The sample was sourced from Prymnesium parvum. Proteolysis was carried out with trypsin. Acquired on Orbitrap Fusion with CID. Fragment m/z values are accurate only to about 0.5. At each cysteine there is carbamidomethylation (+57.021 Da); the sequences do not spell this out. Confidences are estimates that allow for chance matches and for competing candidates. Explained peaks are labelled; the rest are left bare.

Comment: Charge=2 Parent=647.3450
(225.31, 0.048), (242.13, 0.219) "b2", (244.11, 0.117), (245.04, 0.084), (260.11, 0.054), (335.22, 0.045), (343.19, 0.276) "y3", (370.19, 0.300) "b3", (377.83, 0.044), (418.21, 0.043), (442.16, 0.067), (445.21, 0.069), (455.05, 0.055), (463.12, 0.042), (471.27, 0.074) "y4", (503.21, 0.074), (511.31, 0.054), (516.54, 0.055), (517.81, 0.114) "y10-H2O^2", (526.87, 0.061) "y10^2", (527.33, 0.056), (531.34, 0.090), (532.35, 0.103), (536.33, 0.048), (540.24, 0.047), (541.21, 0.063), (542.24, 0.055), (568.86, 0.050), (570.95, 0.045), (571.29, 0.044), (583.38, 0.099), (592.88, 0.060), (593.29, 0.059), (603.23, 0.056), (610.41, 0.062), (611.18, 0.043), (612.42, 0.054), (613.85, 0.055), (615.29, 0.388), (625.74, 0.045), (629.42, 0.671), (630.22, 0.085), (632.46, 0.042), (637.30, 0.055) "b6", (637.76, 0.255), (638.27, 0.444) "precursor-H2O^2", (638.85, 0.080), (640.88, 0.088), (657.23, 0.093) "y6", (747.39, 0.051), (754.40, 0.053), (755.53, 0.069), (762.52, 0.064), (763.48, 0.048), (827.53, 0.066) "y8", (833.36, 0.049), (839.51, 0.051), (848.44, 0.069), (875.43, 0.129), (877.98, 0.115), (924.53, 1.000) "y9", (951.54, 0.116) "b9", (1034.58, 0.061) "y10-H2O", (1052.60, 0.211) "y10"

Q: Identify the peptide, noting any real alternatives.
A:
  LQQPGLDAQPAR: 99%

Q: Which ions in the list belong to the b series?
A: b2, b3, b6 and b9.

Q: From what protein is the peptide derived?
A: NUP160 middle TPR domain-containing protein (AB1Y20_005330, A0AB34J3Y9), residues 1095 to 1106.

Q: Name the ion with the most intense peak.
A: What appears at m/z 924.53 is y9, namely the last 9 residues (PGLDAQPAR), charge 1+.